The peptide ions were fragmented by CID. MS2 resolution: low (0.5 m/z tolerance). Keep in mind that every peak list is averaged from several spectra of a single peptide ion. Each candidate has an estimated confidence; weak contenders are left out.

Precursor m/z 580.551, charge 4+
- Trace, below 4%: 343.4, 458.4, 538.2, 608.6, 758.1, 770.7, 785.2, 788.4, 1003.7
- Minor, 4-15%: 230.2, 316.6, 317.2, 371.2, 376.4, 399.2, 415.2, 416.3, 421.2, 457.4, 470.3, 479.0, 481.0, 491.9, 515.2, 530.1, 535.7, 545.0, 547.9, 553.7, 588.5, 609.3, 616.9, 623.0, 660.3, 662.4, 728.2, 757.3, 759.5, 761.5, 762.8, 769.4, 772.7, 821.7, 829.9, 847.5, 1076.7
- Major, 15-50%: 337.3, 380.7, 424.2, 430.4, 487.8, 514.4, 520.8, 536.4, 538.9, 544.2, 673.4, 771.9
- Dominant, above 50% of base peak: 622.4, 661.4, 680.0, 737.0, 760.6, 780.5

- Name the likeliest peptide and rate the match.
  [+229.1629]-NIGFVSNDVGLDADHC[+57.0215]K[+229.1629] [firm]

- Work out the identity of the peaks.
  376.4 = y1, 536.4 = y2, 673.4 = y3, 337.3 = y3(2+), 788.4 = y4, 430.4 = y5(2+), 487.8 = y6(2+), 622.4 = y9(2+), 680.0 = y10(2+), 737.0 = y11(2+), 780.5 = y12(2+), 520.8 = y12(3+), 553.7 = y13(3+), 457.4 = b2, 514.4 = b3, 661.4 = b4, 760.6 = b5, 847.5 = b6, 1076.7 = b8, 538.9 = b8(2+), 588.5 = b9(2+), 616.9 = b10(2+), 530.1 = b8-H2O(2+), 515.2 = b3 M+1, 662.4 = b4 M+1, 761.5 = b5 M+1

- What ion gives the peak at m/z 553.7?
  m/z 553.7 is due to y13(3+), that is, the last 13 residues (VSNDVGLDADHCK), charge 3+.